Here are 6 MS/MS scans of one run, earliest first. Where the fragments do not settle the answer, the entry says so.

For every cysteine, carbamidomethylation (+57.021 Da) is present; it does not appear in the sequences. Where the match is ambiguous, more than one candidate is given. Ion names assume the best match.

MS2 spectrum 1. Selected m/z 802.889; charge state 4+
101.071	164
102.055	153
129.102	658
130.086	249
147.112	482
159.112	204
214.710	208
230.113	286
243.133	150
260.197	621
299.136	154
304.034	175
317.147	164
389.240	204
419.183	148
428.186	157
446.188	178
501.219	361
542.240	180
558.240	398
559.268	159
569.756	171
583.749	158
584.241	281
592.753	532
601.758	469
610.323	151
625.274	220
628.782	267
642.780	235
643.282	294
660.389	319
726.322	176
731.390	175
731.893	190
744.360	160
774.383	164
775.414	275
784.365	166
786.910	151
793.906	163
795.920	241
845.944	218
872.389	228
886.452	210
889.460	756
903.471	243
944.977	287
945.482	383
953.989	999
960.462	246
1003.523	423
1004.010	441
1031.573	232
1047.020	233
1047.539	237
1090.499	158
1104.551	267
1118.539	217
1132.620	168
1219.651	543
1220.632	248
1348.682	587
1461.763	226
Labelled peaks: 101.071 = Q immonium; 102.055 = E immonium; 129.102 = y1-18; 130.086 = y1-17; 147.112 = y1; 230.113 = int(TQ); 243.133 = int(IE); 260.197 = y2; 317.147 = int(STQ); 389.240 = y3; 428.186 = b7-17^2; 446.188 = int(ESTQ); 501.219 = b8^2; 542.240 = b4; 558.240 = b9^2; 592.753 = b10-18^2; 601.758 = b10^2; 610.323 = y11^2; 625.274 = b5-18; 642.780 = b11-17^2; 643.282 = b5; 660.389 = y6; 726.322 = b19^3; 731.390 = y13^2; 731.893 = y13^2 13C; 775.414 = y7; 786.910 = y14-17^2; 845.944 = y15^2; 872.389 = b7; 886.452 = y8-17; 889.460 = y16^2; 903.471 = y8; 944.977 = y17-18^2; 945.482 = y17-17^2; 953.989 = y17^2; 1003.523 = y18^2; 1031.573 = y9; 1047.020 = y19^2; 1132.620 = y10; 1219.651 = y11; 1348.682 = y12; 1461.763 = y13
Proposed peptides:
1. M[Oxidation]KEHTTQENSVESTQIESTKQDSALEIK at M+1	99%

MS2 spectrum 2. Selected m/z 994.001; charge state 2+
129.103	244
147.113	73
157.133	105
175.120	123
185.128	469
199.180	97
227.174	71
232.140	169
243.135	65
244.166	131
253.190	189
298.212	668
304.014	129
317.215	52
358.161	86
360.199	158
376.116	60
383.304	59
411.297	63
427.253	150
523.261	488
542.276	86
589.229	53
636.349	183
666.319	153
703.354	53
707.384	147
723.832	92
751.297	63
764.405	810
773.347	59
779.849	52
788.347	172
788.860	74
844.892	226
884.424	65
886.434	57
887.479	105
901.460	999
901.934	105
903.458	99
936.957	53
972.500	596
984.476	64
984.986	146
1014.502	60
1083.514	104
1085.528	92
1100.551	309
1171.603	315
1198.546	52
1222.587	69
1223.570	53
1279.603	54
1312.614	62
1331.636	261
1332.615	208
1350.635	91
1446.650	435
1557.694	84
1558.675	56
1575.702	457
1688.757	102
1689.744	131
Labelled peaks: 157.133 = a2; 175.120 = y1; 185.128 = b2; 199.180 = int(II-28); 227.174 = int(II); 232.140 = y2; 243.135 = int(IE); 298.212 = b3; 358.161 = int(IED); 360.199 = y3; 383.304 = a4; 411.297 = b4; 427.253 = int(AIIE); 523.261 = y4; 542.276 = y10-17^2; 636.349 = y5; 666.319 = y12^2; 707.384 = y6; 723.832 = y13^2; 764.405 = y7; 779.849 = y14-17^2; 788.347 = y14^2; 844.892 = y15^2; 886.434 = b8; 901.460 = y8; 936.957 = y17^2; 972.500 = y9; 984.986 = prec-17^2; 1014.502 = b9; 1085.528 = b10; 1100.551 = y10; 1171.603 = y11; 1222.587 = b11; 1279.603 = b12; 1331.636 = y12; 1350.635 = b13; 1446.650 = y13; 1557.694 = y14-18; 1558.675 = y14-17; 1575.702 = y14; 1688.757 = y15
Proposed peptides:
1. LAIIEDCAQAHGAIYQGR at M+1	99%

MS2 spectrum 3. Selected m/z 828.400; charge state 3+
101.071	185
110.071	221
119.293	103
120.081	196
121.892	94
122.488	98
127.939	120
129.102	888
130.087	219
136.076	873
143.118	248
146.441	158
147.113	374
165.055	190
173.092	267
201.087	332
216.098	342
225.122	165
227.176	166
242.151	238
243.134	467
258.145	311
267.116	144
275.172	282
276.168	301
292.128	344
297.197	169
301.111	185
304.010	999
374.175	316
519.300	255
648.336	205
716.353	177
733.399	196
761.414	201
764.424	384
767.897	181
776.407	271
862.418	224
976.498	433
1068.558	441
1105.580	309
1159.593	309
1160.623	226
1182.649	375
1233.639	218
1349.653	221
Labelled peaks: 101.071 = Q immonium; 129.102 = y1-18; 130.087 = y1-17; 136.076 = Y immonium; 147.113 = y1; 258.145 = y2-17; 275.172 = y2; 374.175 = int(LEM); 519.300 = y4; 648.336 = y5; 716.353 = b6-17; 733.399 = b6; 761.414 = y6; 862.418 = b7; 976.498 = y8; 1233.639 = y11
Proposed peptides:
1. KAEYQIENTGN[Deamidated]GAESQLEMIQK at M+1	80%
2. KAEYQIEN[Deamidated]TGNGAESQLEMIQK at M+1	10%

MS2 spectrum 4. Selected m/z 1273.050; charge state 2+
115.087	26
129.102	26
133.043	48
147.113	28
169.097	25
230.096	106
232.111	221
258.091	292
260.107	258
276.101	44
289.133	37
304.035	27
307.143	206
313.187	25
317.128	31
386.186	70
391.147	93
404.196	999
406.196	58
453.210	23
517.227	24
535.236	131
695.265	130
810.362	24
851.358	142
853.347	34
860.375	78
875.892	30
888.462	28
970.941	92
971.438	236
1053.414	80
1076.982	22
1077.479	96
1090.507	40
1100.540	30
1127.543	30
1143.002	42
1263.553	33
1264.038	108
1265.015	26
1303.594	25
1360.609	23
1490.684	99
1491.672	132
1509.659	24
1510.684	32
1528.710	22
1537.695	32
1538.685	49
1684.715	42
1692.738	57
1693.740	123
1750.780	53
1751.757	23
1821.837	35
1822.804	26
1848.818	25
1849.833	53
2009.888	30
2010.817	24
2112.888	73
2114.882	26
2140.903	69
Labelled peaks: 129.102 = y1-18; 133.043 = a1; 147.113 = y1; 230.096 = int(PC-28); 232.111 = a2; 258.091 = int(PC); 260.107 = b2; 289.133 = y2-18; 307.143 = y2; 317.128 = int(GVC); 386.186 = y3-18; 391.147 = b3; 404.196 = y3; 517.227 = y4-18; 535.236 = y4; 695.265 = y5; 851.358 = y7; 860.375 = b7; 970.941 = y17^2; 971.438 = y17^2 13C; 1053.414 = y9; 1076.982 = y19^2; 1077.479 = y19^2 13C; 1127.543 = b10; 1490.684 = b13; 1692.738 = b15; 1693.740 = b15 13C; 1822.804 = y16-17; 1848.818 = b17; 1849.833 = b17 13C
Proposed peptides:
1. CVMPDTRPGITFDSDGVCMPCK at M+2	99%

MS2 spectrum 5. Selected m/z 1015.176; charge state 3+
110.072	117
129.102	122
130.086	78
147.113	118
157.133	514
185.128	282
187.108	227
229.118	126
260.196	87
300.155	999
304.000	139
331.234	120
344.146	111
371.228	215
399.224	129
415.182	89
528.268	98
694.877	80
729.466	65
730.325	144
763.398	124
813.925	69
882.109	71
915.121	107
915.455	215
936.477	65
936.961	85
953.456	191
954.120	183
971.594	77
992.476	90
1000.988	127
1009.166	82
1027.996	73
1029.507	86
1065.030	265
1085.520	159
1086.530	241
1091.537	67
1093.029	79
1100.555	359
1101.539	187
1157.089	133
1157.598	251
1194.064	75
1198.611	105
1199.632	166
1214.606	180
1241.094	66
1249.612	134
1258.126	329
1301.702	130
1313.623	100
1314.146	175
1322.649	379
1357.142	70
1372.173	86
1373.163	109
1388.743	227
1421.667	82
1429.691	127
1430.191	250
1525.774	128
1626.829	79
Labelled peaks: 110.072 = H immonium; 129.102 = y1-18; 130.086 = y1-17; 147.113 = y1; 157.133 = a2; 185.128 = b2; 229.118 = int(LD); 260.196 = y2; 300.155 = b3; 331.234 = y3; 344.146 = int(DVE); 371.228 = a4; 399.224 = b4; 528.268 = b5; 694.877 = y12^2; 729.466 = y6; 730.325 = b7; 763.398 = y13^2; 813.925 = y14^2; 915.121 = y24^3; 915.455 = y24^3 13C; 936.477 = y16^2; 971.594 = y8; 992.476 = y17-17^2; 1000.988 = y17^2; 1009.166 = prec-17^3; 1065.030 = y18^2; 1091.537 = y19-18^2; 1100.555 = y19^2; 1157.089 = y20^2; 1157.598 = y20^2 13C; 1214.606 = y21^2; 1249.612 = y22-17^2; 1258.126 = y22^2; 1301.702 = y11; 1313.623 = y23-18^2; 1314.146 = y23-17^2; 1322.649 = y23^2; 1372.173 = y24^2; 1388.743 = y12; 1429.691 = y25^2; 1430.191 = y25^2 13C; 1525.774 = y13; 1626.829 = y14
Proposed peptides:
1. ALDVESDIAKENMTHSNSEIERLEALK at M+1	99%

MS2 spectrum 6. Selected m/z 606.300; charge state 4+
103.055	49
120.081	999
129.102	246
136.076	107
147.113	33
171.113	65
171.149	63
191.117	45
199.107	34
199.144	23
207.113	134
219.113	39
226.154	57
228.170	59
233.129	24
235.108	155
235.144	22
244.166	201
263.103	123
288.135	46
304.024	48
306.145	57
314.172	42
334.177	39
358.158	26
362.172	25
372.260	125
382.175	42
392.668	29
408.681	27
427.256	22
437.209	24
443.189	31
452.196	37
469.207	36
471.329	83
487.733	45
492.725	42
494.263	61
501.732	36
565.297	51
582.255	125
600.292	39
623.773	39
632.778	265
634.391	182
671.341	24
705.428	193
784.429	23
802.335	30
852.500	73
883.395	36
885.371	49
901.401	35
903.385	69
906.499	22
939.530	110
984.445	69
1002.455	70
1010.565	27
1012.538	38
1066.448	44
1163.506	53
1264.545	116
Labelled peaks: 120.081 = F immonium; 129.102 = y1-18; 136.076 = Y immonium; 147.113 = y1; 171.113 = a2; 191.117 = int(FA-28); 199.107 = b2; 207.113 = int(SF-28); 219.113 = int(FA); 226.154 = y2-18; 228.170 = int(VK); 235.108 = int(SF); 244.166 = y2; 263.103 = int(FD); 288.135 = int(FAS-18); 306.145 = int(FAS); 334.177 = a3; 362.172 = b3; 372.260 = y3; 382.175 = int(FAY); 408.681 = b7^2; 443.189 = b8-18^2; 452.196 = b8^2; 469.207 = int(SFAY); 471.329 = y4; 492.725 = b9-18^2; 501.732 = b9^2; 623.773 = b11-18^2; 632.778 = b11^2; 634.391 = y5; 705.428 = y6; 852.500 = y7; 885.371 = b8-18; 903.385 = b8; 939.530 = y8; 984.445 = b9-18; 1002.455 = b9; 1010.565 = y9; 1264.545 = b11
Proposed peptides:
1. TPYTHTDSVFDFASFAYVKPK at M+1	99%

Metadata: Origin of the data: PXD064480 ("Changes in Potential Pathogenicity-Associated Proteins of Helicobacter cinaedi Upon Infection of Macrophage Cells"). The sample material stems from Helicobacter cinaedi CCUG 18818 = ATCC BAA-847. Experimental condition: strain: ATCC BAA-847. The proteins were cleaved with trypsin. Data were collected on Q Exactive HF.